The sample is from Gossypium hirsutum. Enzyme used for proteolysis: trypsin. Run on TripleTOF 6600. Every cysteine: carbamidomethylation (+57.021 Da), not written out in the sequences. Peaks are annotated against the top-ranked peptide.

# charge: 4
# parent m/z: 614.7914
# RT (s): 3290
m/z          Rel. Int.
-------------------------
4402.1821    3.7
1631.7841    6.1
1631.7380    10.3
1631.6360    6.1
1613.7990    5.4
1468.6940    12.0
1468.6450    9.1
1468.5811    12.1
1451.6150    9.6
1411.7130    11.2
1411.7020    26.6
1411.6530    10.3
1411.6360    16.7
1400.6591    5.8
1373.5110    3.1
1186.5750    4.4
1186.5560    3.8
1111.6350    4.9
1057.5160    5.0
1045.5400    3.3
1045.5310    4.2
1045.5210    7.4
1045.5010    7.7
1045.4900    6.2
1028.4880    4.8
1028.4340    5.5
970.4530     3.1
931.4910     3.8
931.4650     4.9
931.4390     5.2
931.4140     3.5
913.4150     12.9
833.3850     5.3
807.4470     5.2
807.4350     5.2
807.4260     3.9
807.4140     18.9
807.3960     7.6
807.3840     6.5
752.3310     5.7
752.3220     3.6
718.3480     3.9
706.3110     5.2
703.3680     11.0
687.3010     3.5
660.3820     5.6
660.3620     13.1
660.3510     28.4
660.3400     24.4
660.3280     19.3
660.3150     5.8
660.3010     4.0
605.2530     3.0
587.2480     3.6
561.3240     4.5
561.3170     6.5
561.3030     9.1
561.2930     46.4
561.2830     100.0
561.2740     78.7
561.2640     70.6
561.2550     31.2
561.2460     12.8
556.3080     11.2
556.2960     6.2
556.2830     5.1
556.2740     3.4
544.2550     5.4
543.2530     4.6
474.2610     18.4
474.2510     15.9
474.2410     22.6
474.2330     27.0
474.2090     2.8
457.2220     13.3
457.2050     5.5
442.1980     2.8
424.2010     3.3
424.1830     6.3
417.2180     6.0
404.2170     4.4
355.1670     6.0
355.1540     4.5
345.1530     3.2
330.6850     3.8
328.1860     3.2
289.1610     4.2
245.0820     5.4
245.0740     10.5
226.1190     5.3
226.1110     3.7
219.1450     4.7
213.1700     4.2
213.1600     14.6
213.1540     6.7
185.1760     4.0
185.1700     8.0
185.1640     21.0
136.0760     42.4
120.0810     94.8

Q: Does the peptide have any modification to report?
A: The answer is no.

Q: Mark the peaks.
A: 289.1610 y2 +NR | 417.2180 y3 +Q | 474.2410 y4 +G | 561.2740 y5 +S | 660.3400 y6 +V | 807.4140 y7 +F | 404.2170 y7^2 | 1057.5160 y9 +SY | 1186.5560 y10 +E | 1411.6530 y12 +PQ | 213.1600 b2 +LV | 328.1860 b3 +D | 457.2220 b4 +E | 556.2960 b5 +V | 703.3680 b6 +F | 931.4390 b8 +NN | 1045.4900 b9 +N | 543.2530 y5-H2O | 544.2550 y5-NH3 | 1468.6940 b13-H2O | 1631.7380 b14-H2O | 185.1640 a2 | 605.2530 internal-PQESY | 752.3220 internal-PQESYF | 120.0810 imm. F | 136.0760 imm. Y

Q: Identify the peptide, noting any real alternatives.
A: LVDEVFNNNPQESYFVSGQNR (secure, 99%)

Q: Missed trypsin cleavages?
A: No missed cleavages.

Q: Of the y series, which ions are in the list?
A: y2, y3, y4, y5, y6, y7, y9, y10 and y12.